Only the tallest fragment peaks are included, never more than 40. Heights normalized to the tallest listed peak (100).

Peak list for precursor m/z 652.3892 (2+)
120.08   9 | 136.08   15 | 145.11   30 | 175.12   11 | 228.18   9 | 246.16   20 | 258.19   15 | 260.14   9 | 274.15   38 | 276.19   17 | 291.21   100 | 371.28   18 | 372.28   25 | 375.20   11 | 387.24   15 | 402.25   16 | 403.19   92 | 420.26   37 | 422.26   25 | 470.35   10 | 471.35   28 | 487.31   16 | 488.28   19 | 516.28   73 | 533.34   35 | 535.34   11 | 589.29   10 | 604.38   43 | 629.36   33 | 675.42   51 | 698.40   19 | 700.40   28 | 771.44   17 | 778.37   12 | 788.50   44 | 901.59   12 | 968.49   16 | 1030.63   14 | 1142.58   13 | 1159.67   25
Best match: [iTRAQ4plex]-EEILAALEK[iTRAQ4plex] (0.99)
Mods: an iTRAQ 4-plex tag on the N-terminus and an iTRAQ 4-plex tag on K9 | Formula: C53[13C]6H102N12[15N]2O18 | Theoretical neutral mass: 1302.7639 Da | Explained intensity: 68% | Source protein: Prosaposin (Psap, Q61207) | Residues: 463-471
Fragment ions: 291.21 [y(1)], 420.26 [y(2)], 533.34 [y(3)], 604.38 [y(4)], 675.42 [y(5)], 788.50 [y(6)], 901.59 [y(7)], 1030.63 [y(8)], 274.15 [b(1)], 403.19 [b(2)], 516.28 [b(3)], 629.36 [b(4)], 700.40 [b(5)], 771.44 [b(6)], 402.25 [y(2)-18], 246.16 [a(1)], 375.20 [a(2)], 488.28 [a(3)], 145.11 [tag ion]

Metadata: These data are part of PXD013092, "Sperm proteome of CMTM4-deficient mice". Organism of origin: Mus musculus. Experimental condition: material: sperm; itraq mix: Cmtm4 knockout and wild type. Proteins were subjected to digestion with trypsin. Mass spectrometer: Q Exactive.